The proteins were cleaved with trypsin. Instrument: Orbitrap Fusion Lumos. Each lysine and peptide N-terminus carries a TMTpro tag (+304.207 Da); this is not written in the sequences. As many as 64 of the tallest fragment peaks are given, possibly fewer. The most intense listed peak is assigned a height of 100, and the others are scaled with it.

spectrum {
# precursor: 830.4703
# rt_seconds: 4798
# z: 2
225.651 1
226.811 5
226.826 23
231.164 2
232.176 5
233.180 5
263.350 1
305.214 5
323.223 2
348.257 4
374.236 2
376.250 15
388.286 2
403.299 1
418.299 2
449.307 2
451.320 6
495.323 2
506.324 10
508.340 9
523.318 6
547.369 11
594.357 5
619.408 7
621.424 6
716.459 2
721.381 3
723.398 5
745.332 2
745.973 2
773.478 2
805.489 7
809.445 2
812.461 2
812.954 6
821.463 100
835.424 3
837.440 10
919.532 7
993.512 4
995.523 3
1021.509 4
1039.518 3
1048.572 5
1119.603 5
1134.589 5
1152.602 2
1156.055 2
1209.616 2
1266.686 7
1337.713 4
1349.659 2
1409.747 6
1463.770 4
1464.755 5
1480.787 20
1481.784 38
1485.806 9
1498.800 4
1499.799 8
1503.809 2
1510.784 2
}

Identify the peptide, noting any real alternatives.
AFAENW[Oxidation]LGK [good]

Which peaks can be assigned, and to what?
prec-H2O 2+ (821.463), b1 (376.250), b5 (837.440), y2 (508.340), y4-H2O (805.489), y8-H2O (1266.686), y3 (621.424), y1 (451.320), b2 (523.318), cleaved tag (305.214), b3 (594.357), b7-H2O (1134.589), b4 (723.398), y6-H2O (1048.572), y7-H2O (1119.603), a1 (348.257), b6-H2O (1021.509), b6 (1039.518), b8 (1209.616), b7 (1152.602), a2 (495.323), a5 (809.445)

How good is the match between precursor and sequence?
Referenced to the computed m/z of 830.4711, the error is -1.0 ppm.